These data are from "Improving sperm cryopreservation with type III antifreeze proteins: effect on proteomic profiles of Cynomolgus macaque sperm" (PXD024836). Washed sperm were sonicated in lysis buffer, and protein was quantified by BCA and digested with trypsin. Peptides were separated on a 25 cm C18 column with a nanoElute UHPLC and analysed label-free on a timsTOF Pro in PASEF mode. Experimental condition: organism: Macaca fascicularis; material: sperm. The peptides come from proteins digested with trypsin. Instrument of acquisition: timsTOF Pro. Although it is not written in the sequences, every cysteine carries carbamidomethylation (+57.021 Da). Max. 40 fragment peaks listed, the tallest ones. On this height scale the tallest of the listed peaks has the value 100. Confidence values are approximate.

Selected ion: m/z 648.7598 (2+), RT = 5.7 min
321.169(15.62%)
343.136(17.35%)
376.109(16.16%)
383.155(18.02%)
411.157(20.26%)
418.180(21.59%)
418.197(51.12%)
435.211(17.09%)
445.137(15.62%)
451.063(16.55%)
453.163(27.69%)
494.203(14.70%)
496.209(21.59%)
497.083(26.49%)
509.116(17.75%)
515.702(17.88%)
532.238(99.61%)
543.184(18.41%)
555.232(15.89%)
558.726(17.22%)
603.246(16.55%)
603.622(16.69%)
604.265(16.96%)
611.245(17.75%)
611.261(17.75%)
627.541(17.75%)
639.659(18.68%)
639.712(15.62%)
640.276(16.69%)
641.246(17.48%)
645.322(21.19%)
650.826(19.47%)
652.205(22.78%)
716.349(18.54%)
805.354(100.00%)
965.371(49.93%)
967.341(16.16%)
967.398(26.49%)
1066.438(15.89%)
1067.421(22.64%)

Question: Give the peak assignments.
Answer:
418.197,y3
532.238,y4
645.322,y5
652.205,b5
805.354,y6
965.371,y7
1066.438,y8

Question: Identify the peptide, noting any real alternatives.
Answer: ETTCCINENR
How sure: confident

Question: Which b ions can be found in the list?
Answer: b5.

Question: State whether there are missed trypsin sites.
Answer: No, none.

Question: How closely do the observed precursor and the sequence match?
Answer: Calculated m/z 648.7690 implies an error of -14.2 ppm.